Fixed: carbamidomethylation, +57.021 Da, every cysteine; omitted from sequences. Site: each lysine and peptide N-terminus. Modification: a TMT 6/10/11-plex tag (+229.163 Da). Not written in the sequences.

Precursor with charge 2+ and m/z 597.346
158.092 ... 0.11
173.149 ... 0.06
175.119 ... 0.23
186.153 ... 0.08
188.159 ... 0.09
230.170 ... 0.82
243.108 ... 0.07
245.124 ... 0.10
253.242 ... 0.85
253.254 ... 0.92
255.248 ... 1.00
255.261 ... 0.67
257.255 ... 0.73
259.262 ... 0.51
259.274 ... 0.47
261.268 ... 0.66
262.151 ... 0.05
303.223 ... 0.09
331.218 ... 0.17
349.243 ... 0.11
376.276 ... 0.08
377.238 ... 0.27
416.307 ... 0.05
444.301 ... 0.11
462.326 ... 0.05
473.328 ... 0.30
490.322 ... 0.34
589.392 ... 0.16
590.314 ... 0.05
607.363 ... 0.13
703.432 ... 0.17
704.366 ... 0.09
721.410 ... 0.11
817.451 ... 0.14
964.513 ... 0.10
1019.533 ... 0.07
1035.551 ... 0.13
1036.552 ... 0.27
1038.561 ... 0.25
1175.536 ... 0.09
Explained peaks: 175.12 y1, 262.15 y2, 704.37 y6, 817.45 y7, 377.24 b1, 490.32 b2, 589.39 b3, 703.43 b4, 158.09 y1-NH3, 245.12 y2-NH3, 349.24 a1, 462.33 a2, 230.17 cleaved tag
Candidate peptides:
1. FIVNQTSR (high, 99%)
Elemental formula: C50[13C]4H89N14[15N]O15 | Share of listed intensity explained: 25% | Bond coverage: 6 of 7 | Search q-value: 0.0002 | Protein: V-type H+-transporting ATPase subunit H (MGAL_10B022895, A0A8B6BNK0) | Location: 174-181 | Protein's organism: Mytilus galloprovincialis | Measured neutral mass: 1192.677 Da

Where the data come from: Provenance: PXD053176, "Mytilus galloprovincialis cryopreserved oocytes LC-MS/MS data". The sample was sourced from Mytilus galloprovincialis. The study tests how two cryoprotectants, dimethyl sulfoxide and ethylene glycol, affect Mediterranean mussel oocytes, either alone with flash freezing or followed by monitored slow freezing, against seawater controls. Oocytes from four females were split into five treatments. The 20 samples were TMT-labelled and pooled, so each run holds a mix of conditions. Sample conditions: material: oocytes; multiplexed conditions: seawater control, DMSO 1.5 M, ethylene glycol 1.5 M, each cryoprotectant with flash freezing or monitored slow freezing; fraction: 7. Protease: trypsin. Mass spectrometer: LTQ Orbitrap Elite.